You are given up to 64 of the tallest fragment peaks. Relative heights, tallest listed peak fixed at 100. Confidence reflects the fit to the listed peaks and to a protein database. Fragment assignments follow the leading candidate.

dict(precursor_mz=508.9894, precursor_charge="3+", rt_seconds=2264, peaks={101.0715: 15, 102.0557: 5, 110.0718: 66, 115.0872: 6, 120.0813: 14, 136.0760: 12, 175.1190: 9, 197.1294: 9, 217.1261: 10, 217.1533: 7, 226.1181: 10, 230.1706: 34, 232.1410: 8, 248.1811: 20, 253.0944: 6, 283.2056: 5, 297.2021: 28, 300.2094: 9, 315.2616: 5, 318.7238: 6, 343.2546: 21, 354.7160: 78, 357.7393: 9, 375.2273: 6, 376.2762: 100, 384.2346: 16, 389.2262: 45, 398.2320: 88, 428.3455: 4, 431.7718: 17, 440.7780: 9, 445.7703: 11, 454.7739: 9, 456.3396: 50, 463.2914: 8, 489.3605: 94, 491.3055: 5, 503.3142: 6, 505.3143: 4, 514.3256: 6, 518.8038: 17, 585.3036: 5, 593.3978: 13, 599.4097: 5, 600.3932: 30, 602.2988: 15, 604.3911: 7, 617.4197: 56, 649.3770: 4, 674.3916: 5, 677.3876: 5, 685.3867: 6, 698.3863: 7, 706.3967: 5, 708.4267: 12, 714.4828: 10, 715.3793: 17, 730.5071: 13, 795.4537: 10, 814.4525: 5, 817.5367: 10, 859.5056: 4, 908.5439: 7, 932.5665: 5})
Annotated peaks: immonium Q (101.0715); immonium H (110.0718); tag ion (230.1706); internal-HD (253.0944); b3^2 (297.2021); a1 (315.2616); b1 (343.2546); b4^2 (354.7160); y1 (376.2762); b5-18^2 (389.2262); b5^2 (398.2320); a2 (428.3455); b6-18^2 (445.7703); b6^2 (454.7739); b2 (456.3396); y2 (489.3605); prec-17^3 (503.3142); b7^2 (518.8038); b3 (593.3978); y3-18 (599.4097); y3-17 (600.3932); y3 (617.4197); b4 (708.4267); y4 (730.5071); b5 (795.4537); y5 (817.5367); b6 (908.5439); y6 (932.5665)
First choice: [TMT6plex]-IIHDSLQLK[TMT6plex] (confidence 99%)
Modified residues: a TMT 6/10/11-plex tag on the N-terminus and a TMT 6/10/11-plex tag on K9
Elemental formula: C64[13C]8H123N15[15N]2O18
Mass error: +1.5 ppm
Intensity explained: 73%
Backbone bonds with an ion: 8 of 8
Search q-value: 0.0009
Species: Rattus norvegicus
Measured neutral mass: 1523.946 Da

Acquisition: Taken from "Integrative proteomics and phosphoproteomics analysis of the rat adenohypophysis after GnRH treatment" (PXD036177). Species: Rattus norvegicus. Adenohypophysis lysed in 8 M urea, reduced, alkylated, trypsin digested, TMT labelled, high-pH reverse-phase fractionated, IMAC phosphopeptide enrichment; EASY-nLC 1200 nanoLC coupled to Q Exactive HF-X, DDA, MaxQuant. Sample conditions: material: adenohypophysis; multiplexed conditions: negative control and GnRH (gonadorelin) treated. Protease: trypsin. Fragmentation technique: HCD.